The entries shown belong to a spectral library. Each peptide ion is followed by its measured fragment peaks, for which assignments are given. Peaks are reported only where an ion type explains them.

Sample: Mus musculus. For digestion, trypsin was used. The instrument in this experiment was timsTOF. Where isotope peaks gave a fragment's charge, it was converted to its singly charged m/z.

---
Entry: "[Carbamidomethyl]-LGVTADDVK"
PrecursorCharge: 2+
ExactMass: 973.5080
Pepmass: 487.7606
mz_values: [72.081, 74.061, 84.081, 86.097, 88.040, 129.102, 130.086, 143.118, 147.113, 173.091, 183.112, 200.139, 201.123, 228.134, 240.134, 246.181, 258.144, 327.201, 361.207, 403.145, 476.233, 547.269, 648.318, 747.384, 804.409]
intensity_values: [41, 4, 11, 76, 6, 21, 6, 100, 10, 3, 8, 8, 4, 29, 1, 13, 6, 2, 3, 5, 3, 3, 15, 6, 19]
label: ["imm. V", "imm. T", "imm. K-NH3", "imm. L/I", "imm. D", "y1-H2O", "y1-NH3", "a1", "y1", "internal-TA", "internal-VT-H2O", "a2", "internal-VT", "b2", "internal-GVT-H2O", "y2", "internal-GVT", "b3", "y3", "internal-TADD", "y4", "y5", "y6", "y7", "y8"]
Estimated confidence: 85%

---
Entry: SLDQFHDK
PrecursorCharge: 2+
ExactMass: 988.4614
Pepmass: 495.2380
mz_values: [84.045, 84.082, 86.097, 88.040, 101.072, 101.108, 110.072, 120.081, 129.103, 130.087, 147.113, 173.129, 201.123, 216.098, 229.119, 244.093, 253.095, 262.140, 285.135, 316.150, 329.154, 395.180, 399.198, 451.721, 528.222, 546.266, 657.300, 674.327, 789.353]
intensity_values: [14, 21, 50, 2, 21, 2, 23, 6, 23, 7, 16, 100, 17, 3, 2, 6, 2, 5, 2, 1, 1, 2, 9, 1, 1, 7, 4, 2, 27]
label: ["imm. Q-NH3", "imm. K-NH3", "imm. L/I", "imm. D", "imm. Q", "imm. K", "imm. H", "imm. F", "y1-H2O", "y1-NH3", "y1", "a2", "b2", "internal-DQ-CO", "internal-LD", "internal-DQ", "internal-HD", "y2", "internal-FH", "b3", "y5-NH3^2", "y6^2", "y3", "y7^2", "internal-DQFH", "y4", "y5-NH3", "y5", "y6"]
Estimated confidence: 99%